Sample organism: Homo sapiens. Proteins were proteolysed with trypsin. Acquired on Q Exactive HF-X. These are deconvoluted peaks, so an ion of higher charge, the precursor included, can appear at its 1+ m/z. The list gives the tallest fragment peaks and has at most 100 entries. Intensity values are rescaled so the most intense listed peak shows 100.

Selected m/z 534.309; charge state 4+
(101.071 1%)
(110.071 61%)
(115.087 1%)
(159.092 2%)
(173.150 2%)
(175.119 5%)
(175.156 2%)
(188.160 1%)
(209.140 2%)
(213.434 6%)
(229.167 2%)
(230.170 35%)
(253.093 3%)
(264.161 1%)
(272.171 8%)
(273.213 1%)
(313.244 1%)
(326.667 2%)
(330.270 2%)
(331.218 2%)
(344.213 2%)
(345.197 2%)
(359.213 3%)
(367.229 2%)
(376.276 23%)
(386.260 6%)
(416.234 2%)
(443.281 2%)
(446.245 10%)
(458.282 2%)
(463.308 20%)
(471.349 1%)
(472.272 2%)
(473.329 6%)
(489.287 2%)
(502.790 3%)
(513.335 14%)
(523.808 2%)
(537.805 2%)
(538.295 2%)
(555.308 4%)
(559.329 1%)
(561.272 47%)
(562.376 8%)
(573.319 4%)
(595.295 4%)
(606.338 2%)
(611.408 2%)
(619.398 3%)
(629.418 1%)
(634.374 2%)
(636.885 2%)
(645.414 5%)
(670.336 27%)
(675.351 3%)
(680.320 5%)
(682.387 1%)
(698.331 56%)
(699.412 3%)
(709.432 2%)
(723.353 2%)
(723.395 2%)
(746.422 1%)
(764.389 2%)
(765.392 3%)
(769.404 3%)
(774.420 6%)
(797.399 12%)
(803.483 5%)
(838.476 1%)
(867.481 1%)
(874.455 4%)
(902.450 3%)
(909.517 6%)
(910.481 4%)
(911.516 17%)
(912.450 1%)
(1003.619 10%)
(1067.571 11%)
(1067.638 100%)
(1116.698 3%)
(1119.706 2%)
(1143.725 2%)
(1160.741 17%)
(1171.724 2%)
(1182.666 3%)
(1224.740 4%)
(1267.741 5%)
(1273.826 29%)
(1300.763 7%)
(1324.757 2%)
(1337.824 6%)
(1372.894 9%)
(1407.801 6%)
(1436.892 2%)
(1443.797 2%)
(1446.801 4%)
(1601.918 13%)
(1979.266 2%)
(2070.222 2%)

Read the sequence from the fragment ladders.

Precursor neutral mass is 2133.207 Da (m/z 534.309, charge state 4+).

y-ion ladder, read starting at the C-terminus, from H2O plus a proton (19.018):
y1 376.276: +357.258 = K(+229.16)
y2 463.308: +87.032 = S
y3 562.376: +99.068 = V
y 867.481: +305.105 = a gap, left open
y 1224.740: +357.259 = K(+229.16)
y 1337.824: +113.084 = L/I
y 1436.892: +99.068 = V
The last y ion falls 697.32 short of MH+, which corresponds to a gap, left open

b series, read from the N-terminus, starting from a proton (1.007):
b1 331.218: +330.211 = T with the terminal +229.16
b2 446.245: +115.027 = D
b3 561.272: +115.027 = D
b4 698.331: +137.059 = H
b5 797.399: +99.068 = V
b6 910.481: +113.082 = L/I
b7 1267.741: +357.260 = K(+229.16)
b8 1324.757: +57.016 = G

Given the precursor mass, the b ion at 1324.757 and the y ion at 562.376 break bonds that are 248.09 apart: maybe M(+15.99) + T; order not shown

These steps get as far as [TMT6plex]-TDDHVLK[TMT6plex]G[248.09]VSK[TMT6plex], leaving the gaps open. Mass does not tell L from I, so L stands for either.

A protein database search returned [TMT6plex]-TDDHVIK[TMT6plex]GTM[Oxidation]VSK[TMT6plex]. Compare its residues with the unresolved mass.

248.09: TM[Oxidation], 248.083 by calculation
The whole peptide comes to 2133.207 Da, against 2133.207 measured.

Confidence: 99%
Annotation: 110.071 [imm. H], 230.170 [cleaved tag], 331.218 [b1], 376.276 [y1], 446.245 [b2], 463.308 [y2], 561.272 [b3], 562.376 [y3], 629.418 [internal IK[TMT6plex]GT], 634.374 [b7++], 645.414 [y4-CH4SO], 670.336 [a4], 680.320 [b4-H2O], 698.331 [b4], 769.404 [a5], 797.399 [b5], 803.483 [y6-CH4SO], 867.481 [y6], 910.481 [b6], 1160.741 [y7-CH4SO], 1224.740 [y7], 1267.741 [b7], 1273.826 [y8-CH4SO], 1324.757 [b8], 1337.824 [y8], 1372.894 [y9-CH4SO], 1407.801 [b9-H2O], 1436.892 [y9]